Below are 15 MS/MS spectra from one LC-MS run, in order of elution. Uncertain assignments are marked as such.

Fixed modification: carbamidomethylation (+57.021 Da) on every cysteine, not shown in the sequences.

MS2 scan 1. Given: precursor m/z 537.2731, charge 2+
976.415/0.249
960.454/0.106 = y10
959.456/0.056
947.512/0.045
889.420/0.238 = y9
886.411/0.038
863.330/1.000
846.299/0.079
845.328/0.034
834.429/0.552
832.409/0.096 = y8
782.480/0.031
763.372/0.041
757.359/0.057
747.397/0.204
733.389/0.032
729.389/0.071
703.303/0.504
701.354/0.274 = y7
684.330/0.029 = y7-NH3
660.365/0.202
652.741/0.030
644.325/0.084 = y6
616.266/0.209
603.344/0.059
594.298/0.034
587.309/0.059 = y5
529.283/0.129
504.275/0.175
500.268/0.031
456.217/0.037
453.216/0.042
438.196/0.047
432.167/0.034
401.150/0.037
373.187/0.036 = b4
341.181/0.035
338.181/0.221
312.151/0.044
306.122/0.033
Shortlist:
* LAGMGGSPVER, probability 0.99
Mods: none
Monoisotopic mass: 1072.5335 Da
Mass error: -1.8 ppm
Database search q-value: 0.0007
Protein's organism: Homo sapiens
Stretches of unproven order: S7-R11

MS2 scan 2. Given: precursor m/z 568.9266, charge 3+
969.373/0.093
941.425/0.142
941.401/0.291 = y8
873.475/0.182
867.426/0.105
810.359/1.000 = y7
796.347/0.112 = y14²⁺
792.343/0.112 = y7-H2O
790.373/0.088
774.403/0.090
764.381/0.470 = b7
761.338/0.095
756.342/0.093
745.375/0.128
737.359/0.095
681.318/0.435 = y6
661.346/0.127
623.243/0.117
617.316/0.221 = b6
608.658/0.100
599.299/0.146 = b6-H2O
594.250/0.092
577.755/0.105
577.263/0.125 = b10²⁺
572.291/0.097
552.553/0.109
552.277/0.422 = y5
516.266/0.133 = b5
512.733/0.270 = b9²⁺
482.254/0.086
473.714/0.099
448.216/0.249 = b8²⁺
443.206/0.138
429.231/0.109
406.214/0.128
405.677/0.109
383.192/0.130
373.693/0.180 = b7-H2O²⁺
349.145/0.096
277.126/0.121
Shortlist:
* IAHHGTFMEEFNSGK, probability 0.99
Mods: none
Monoisotopic mass: 1703.7726 Da
Mass error: -8.6 ppm
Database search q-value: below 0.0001
Protein's organism: Homo sapiens
Stretches of unproven order: A2-G5, F11-K15

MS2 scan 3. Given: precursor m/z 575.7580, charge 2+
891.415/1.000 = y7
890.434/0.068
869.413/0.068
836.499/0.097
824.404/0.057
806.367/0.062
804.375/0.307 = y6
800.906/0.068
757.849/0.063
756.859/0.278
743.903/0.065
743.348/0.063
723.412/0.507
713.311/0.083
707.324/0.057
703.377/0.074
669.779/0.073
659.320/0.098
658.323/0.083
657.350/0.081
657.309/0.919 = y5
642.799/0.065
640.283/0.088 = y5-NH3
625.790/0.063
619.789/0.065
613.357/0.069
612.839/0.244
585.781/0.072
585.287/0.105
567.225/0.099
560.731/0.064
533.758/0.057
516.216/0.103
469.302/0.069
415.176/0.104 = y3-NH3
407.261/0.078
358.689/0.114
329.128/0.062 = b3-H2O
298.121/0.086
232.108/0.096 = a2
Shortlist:
* CVSFPQPCR, probability 0.85
* something else, probability 0.15
Mods: only the fixed ones
Monoisotopic mass: 1149.5059 Da
Mass error: -3.9 ppm
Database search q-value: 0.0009
Protein's organism: Homo sapiens
Stretches of unproven order: C1-V2, P5-R9

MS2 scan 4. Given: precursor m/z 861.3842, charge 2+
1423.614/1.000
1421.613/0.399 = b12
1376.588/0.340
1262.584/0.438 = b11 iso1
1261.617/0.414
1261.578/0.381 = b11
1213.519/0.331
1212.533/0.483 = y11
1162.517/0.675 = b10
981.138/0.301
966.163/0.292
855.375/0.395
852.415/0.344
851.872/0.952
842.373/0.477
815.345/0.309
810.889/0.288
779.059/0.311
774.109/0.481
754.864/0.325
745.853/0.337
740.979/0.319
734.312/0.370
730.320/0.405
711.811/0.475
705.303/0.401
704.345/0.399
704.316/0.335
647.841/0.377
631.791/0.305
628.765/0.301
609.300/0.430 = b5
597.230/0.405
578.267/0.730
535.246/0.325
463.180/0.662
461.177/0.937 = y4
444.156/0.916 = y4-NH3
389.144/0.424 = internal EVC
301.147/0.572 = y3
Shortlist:
* AFQYVETHGEVCPAN, probability 0.85
* something else, probability 0.15
Mods: only the fixed ones
Monoisotopic mass: 1720.7515 Da
Mass error: +1.4 ppm
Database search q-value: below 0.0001
Protein's organism: Homo sapiens
Stretches of unproven order: A1-Y4, E6-E10, P13-N15

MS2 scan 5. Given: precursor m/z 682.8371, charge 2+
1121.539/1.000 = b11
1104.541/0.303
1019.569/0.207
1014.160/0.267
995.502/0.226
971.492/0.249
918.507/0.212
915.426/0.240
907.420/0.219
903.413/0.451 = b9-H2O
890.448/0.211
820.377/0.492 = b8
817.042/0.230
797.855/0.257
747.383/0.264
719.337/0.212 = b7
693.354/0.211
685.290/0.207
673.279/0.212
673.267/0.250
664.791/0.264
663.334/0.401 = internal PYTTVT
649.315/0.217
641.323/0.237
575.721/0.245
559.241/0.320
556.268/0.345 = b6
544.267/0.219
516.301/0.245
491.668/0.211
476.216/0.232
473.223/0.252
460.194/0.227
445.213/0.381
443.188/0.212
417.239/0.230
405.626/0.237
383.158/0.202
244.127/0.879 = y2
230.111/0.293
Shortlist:
* LSGSNPYTTVTPQ, probability 0.65
* something else, probability 0.35

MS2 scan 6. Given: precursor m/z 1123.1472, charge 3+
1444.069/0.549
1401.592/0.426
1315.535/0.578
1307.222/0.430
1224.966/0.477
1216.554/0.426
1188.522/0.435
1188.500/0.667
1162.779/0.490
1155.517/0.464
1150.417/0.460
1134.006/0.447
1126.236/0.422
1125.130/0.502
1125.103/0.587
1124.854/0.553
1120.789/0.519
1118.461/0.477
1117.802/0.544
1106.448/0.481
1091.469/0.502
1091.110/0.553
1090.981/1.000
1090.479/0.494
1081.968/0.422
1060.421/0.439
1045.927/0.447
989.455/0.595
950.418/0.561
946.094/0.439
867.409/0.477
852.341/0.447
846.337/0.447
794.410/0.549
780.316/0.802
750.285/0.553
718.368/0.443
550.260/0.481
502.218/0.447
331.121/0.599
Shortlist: no confident match

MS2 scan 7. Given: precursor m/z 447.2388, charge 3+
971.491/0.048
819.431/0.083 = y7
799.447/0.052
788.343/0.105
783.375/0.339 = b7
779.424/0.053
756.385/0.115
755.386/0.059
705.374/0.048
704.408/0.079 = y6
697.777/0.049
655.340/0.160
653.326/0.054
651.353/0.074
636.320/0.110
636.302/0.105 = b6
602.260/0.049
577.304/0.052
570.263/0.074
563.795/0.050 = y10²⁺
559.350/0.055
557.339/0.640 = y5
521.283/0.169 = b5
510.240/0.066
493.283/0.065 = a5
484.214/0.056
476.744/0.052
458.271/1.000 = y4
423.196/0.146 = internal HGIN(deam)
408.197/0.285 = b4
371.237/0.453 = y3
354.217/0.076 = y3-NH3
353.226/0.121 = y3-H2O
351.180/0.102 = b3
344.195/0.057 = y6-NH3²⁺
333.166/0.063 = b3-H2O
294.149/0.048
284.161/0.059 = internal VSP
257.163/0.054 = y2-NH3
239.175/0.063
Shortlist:
* NVHGIN(deam)FVSPVR, probability 0.99
Mods: deamidation on N6
Monoisotopic mass: 1338.7044 Da
Mass error: -7.4 ppm
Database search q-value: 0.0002
Protein's organism: Homo sapiens
Stretches of unproven order: N1-V2, P10-R12

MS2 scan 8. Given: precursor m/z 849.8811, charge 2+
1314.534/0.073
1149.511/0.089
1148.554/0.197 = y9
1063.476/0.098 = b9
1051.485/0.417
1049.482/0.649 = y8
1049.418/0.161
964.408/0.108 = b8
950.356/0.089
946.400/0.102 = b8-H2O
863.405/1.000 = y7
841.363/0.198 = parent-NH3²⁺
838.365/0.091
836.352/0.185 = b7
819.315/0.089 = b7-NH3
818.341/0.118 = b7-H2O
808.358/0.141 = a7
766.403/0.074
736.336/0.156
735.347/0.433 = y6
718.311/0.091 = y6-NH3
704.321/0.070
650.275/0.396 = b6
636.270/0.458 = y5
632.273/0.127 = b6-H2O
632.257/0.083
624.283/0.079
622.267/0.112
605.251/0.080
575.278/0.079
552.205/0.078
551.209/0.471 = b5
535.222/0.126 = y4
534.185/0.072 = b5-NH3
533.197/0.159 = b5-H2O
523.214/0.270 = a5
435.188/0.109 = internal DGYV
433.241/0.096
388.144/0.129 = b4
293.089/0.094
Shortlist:
* SQDGYVWQVTDMNR, probability 0.99
Mods: none
Monoisotopic mass: 1697.7468 Da
Mass error: +0.5 ppm
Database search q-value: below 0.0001
Protein's organism: Homo sapiens
Stretches of unproven order: S1-G4, D11-R14

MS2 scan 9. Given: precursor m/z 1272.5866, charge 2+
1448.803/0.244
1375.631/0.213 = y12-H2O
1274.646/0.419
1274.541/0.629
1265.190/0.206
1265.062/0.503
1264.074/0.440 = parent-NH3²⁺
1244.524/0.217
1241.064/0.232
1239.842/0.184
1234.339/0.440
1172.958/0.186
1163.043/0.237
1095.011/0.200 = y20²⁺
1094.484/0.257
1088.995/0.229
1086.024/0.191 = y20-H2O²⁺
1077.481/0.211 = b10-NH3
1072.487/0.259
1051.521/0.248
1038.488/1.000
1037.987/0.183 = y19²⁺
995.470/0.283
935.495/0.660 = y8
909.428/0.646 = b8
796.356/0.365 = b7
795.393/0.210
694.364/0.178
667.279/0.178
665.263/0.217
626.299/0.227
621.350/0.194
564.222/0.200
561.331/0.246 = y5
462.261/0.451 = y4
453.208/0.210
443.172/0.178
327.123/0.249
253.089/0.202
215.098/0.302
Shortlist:
* (+26)-TDLNPDNLQGGDDLDPNYVLSSR, probability 0.35
* something else, probability 0.65

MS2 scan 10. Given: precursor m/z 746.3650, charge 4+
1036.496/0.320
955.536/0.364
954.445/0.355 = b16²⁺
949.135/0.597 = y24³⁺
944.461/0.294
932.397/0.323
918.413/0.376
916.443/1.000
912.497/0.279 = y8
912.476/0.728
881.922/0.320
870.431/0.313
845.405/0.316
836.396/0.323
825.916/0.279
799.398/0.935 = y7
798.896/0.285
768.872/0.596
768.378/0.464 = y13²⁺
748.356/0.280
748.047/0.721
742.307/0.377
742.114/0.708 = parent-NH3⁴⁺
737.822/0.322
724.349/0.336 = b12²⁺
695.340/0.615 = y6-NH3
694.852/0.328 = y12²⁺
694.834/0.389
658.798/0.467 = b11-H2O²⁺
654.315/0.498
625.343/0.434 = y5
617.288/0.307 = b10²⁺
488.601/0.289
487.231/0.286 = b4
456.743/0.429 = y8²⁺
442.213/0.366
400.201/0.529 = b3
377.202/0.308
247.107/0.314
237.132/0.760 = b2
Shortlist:
* HVYSFSVFEHTIFPSEYLSSHLEAR, probability 0.90
Mods: none
Monoisotopic mass: 2981.4348 Da
Mass error: -1.3 ppm
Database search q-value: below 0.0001
Protein's organism: Homo sapiens
Stretches of unproven order: F5-H10, T11-I12, P14-E16, H21-R25

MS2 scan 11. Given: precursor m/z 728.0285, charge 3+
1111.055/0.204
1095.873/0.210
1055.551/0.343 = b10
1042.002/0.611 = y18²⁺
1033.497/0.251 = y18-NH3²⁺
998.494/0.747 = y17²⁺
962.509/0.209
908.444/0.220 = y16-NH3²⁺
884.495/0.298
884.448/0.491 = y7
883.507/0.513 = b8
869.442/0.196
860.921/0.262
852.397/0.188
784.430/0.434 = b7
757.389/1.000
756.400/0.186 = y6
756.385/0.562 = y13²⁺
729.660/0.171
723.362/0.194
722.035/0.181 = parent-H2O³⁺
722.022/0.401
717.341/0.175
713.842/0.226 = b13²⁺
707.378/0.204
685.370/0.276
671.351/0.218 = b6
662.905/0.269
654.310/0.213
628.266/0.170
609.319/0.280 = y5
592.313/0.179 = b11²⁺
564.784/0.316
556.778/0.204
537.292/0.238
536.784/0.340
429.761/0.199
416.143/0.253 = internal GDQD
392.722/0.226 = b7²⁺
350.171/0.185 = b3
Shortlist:
* VSYLAHLVGDQDQFDSFLK, probability 0.99
Mods: none
Monoisotopic mass: 2181.0742 Da
Mass error: -4.8 ppm
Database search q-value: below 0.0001
Protein's organism: Homo sapiens
Stretches of unproven order: L4-H6, G9-D10, D15-K19

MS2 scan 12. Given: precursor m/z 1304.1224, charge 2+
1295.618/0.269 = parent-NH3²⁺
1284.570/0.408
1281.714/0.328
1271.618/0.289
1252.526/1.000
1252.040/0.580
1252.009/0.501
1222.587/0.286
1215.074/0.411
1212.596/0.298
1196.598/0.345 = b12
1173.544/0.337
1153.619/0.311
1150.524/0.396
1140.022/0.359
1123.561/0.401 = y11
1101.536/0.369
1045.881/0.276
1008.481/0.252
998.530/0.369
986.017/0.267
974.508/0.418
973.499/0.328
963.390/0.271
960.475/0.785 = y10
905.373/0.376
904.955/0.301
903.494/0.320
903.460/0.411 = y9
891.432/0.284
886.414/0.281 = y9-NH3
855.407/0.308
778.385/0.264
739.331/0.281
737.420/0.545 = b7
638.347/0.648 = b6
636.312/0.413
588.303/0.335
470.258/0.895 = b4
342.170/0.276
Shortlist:
* LQVEPAVDTSGVQCYGPGIEGQGVF, probability 0.90
Mods: only the fixed ones
Monoisotopic mass: 2606.2323 Da
Mass error: -0.8 ppm
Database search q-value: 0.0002
Protein's organism: Homo sapiens
Stretches of unproven order: L1-E4, P5-A6, D8-V12, Q13-C14, P17-F25

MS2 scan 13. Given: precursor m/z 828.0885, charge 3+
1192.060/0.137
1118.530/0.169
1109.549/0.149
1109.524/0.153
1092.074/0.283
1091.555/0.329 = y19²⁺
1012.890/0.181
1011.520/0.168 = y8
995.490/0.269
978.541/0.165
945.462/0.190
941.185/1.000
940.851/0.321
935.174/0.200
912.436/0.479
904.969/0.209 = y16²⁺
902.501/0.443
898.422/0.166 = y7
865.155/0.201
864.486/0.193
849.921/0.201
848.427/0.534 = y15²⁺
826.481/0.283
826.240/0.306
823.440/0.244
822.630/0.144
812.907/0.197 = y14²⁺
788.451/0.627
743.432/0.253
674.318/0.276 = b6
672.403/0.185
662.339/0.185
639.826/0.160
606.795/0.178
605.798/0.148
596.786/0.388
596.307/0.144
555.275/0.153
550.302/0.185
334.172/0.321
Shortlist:
* NSVMELIAN(deam)GTLNILEEENHIK, probability 0.75
* NSVMELIANGTLN(deam)ILEEENHIK, probability 0.15
The peaks do not settle the modification site.
Protein's organism: Homo sapiens

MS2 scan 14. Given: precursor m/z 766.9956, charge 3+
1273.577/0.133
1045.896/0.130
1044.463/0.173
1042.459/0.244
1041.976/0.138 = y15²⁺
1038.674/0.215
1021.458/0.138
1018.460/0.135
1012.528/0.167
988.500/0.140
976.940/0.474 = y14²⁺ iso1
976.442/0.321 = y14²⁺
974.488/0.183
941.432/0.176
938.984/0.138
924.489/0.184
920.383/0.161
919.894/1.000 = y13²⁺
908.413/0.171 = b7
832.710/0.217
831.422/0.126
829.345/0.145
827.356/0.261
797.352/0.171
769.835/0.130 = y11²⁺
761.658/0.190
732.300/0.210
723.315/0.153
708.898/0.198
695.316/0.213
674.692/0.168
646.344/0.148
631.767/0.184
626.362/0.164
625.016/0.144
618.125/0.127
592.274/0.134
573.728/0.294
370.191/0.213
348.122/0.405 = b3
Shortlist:
* SEMIWNFHCWVESWMTR, probability 0.45
* something else, probability 0.55

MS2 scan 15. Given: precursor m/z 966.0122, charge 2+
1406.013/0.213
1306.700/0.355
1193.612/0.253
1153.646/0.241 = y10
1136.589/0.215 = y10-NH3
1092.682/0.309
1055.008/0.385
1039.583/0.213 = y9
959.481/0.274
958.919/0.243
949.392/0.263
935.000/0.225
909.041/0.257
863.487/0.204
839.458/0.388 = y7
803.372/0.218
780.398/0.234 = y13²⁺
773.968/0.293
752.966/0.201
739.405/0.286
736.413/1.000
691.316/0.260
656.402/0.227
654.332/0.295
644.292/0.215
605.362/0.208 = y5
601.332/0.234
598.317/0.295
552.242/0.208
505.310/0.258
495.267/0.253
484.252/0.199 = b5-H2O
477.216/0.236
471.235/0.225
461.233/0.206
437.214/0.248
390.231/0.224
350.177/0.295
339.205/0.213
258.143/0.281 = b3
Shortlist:
* SIGLMFQNSLYATFLPK via the M+1 peak, probability 0.65
* something else, probability 0.35

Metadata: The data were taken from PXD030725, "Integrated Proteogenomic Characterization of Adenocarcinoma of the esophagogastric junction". The sample comes from Homo sapiens. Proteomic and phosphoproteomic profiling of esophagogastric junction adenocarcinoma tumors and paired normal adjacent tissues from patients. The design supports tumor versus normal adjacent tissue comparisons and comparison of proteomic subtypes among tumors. The sample: material: esophagogastric junction tissue. The enzyme used for digestion was trypsin. Spectra from autoflex.